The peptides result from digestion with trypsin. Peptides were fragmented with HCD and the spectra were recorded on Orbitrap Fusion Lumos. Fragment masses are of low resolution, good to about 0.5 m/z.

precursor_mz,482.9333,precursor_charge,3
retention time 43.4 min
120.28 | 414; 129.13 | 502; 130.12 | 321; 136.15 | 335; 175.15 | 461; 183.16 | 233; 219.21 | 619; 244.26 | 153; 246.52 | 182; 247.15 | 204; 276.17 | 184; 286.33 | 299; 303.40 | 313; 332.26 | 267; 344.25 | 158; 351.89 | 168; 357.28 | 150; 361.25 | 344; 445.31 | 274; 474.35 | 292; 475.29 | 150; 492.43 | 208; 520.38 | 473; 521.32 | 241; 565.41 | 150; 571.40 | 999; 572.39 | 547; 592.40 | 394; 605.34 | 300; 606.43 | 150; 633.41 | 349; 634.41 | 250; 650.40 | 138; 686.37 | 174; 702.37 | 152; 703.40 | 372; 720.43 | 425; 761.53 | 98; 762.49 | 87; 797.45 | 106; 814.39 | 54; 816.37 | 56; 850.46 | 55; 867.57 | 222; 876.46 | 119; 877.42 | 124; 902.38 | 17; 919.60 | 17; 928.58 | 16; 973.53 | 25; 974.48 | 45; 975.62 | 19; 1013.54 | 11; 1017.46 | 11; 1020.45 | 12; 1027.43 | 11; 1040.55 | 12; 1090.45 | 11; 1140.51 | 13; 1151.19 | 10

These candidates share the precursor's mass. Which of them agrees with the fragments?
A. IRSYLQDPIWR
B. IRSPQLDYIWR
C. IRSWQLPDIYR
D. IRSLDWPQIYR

A. Matched fragment ions of the b and y series: 14 for A, 6 for B, 4 for C and 3 for D.

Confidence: confident, 99%
What each peak is: 136.15 [Y immonium]; 175.15 [y1]; 286.33 [y4++]; 357.28 [b3]; 361.25 [y2]; 445.31 [y10+++]; 474.35 [y3]; 520.38 [b4]; 571.40 [y4]; 633.41 [b5]; 686.37 [y5]; 761.53 [b6]; 797.45 [y6-NH3]; 814.39 [y6]; 876.46 [b7]; 973.53 [b8]